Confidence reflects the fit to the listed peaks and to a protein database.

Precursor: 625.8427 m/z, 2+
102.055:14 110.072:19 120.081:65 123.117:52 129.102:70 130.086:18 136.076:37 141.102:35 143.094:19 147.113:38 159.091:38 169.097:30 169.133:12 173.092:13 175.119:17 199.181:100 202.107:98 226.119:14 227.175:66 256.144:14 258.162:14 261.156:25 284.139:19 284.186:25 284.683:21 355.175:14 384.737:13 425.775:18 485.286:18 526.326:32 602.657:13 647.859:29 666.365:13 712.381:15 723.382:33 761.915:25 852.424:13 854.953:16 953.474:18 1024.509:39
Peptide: LLATEGPGAFFK
Confidence in the match: 99%
Mods: none | Calculated monoisotopic mass: 1249.6707 Da | Backbone bonds with an ion: 6 of 11 | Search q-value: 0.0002 | Order taken from the database: P7-F11
Interpreted peaks: 199.181 is a2 | 129.102 is y1-H2O | 227.175 is b2 | 120.081 is imm F | 1024.509 is y10 | 147.113 is y1 | 723.382 is y7 | 953.474 is y9 | 130.086 is y1-NH3 | 226.119 is int PGA | 102.055 is imm E | 666.365 is y6 | 852.424 is y8

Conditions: organism=Ectocarpus siliculosus. Histones acid-extracted from isolated nuclei, TCA-precipitated, separated on 14% SDS-PAGE; bands excised and digested with trypsin/LysC (or chymotrypsin, ArgC, elastase); nanoLC-MS/MS on Q Exactive HF-X or TripleTOF 6600, Mascot search. Conditions of this sample: strain: Ec32; material: histones from isolated nuclei; extract: acid-extracted histones, SDS-PAGE gel band, protease digest. Proteolytic enzyme: trypsin. Measured on Q Exactive HF-X (HCD).